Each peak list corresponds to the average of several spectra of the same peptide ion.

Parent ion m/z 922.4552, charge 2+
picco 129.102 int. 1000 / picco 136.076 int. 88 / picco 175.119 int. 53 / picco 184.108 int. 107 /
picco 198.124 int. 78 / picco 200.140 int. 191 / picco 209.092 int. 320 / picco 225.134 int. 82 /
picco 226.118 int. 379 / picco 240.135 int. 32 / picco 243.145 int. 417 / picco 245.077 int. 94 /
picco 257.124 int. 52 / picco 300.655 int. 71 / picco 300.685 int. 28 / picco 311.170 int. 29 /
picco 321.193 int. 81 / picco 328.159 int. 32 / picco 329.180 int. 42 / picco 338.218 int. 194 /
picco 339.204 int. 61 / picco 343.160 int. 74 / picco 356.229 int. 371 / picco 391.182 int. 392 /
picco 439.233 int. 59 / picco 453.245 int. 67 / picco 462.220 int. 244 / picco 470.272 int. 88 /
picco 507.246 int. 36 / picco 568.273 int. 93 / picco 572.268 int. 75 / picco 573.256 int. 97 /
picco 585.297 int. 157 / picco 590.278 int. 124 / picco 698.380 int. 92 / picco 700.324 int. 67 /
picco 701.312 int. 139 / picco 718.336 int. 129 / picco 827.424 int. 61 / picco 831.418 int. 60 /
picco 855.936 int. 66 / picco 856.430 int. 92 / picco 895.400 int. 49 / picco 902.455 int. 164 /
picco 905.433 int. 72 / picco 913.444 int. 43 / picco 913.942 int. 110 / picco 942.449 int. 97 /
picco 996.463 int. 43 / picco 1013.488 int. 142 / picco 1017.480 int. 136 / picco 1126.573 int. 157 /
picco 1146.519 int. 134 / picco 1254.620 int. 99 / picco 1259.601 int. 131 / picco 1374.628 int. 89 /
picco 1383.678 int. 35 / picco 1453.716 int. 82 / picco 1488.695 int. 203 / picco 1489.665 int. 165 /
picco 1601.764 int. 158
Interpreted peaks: y3 391.182 | y4 462.220 | y5 590.278 | y6 718.336 | y7 831.418 | y8 902.455 | y9 1017.480 | y10 1146.519 | y11 1259.601 | y12 1374.628 | y13 1488.695 | y14 1601.764 | b2 243.145 | b3 356.229 | b4 470.272 | b5 585.297 | b6 698.380 | b7 827.424 | b8 942.449 | b9 1013.488 | b9(2+) 507.246 | b10 1126.573 | b11 1254.620 | b13 1453.716 | b15(2+) 855.936 | y2-H2O 245.077 | y5-H2O 572.268 | y5-NH3 573.256 | y6-H2O 700.324 | y6-NH3 701.312 | y15-H2O(2+) 856.430 | b2-H2O 225.134 | b2-NH3 226.118 | b3-H2O 338.218 | b3-NH3 339.204 | b4-NH3 453.245 | b5-NH3 568.273 | b9-NH3 996.463 | precursor-H2O(2+) 913.444 | precursor-NH3(2+) 913.942 | internal AK 200.140 | internal QQ 257.124 | internal AKE-H2O 311.170 | internal QQA 328.159 | internal AKE 329.180 | internal LND 343.160
Shortlist: {"NKLNDLEDALQQAKED": "very high"}
Modified residues: none | Explained intensity: 72% | Bond coverage: 13 of 15 | From protein: Keratin, type II cytoskeletal 1 (KRT1, P04264) | Position in protein: 442-457 | Taxon: Homo sapiens

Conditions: This one is from Homo sapiens. The fragments were produced by HCD.